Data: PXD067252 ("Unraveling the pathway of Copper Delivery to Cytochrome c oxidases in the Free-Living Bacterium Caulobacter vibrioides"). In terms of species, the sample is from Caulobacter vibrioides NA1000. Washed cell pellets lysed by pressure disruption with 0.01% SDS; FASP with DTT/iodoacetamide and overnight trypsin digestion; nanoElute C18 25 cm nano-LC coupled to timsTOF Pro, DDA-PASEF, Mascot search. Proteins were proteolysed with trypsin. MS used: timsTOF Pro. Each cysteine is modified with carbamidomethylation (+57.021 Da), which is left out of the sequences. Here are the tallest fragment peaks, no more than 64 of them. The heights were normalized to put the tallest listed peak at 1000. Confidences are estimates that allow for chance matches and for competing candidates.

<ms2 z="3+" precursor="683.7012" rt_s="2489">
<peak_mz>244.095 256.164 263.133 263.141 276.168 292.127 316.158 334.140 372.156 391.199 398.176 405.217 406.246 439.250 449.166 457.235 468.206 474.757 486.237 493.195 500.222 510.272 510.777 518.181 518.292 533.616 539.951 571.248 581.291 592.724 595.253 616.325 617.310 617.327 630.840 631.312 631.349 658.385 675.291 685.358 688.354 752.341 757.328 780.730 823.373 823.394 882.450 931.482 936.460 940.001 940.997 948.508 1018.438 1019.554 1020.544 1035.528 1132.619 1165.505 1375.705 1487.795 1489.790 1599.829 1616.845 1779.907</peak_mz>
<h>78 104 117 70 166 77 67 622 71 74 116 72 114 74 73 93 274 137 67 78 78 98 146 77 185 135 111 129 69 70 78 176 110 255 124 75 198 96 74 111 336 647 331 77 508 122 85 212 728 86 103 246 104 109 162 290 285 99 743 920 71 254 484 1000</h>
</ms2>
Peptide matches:
#1 AVVYQIDGALAGFKPSAWR, probability 99%
Molecular formula: C96H145N25O25 | Precursor mass error: -1.3 ppm | Backbone bonds with an ion: 9 of 18 | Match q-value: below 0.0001 | Source protein: Stalk cross-band protein StpA (stpA, A0A0H3CCF8) | Species: Caulobacter vibrioides | Residues the ladder does not order: A1-V2, Q5-I6, G8-A9, G12-K14, P15-R19
Explained peaks:
616.325: y_5
948.508: y_8
474.757: y_8²⁺
1019.554: y_9
510.272: y_9²⁺
1132.619: y_10
630.840: y_12²⁺
1375.705: y_13
688.354: y_13²⁺
1616.845: y_15
1779.907: y_16
940.001: y_17²⁺
931.482: y_8-NH3
1599.829: b_16-H2O
256.164: int ALA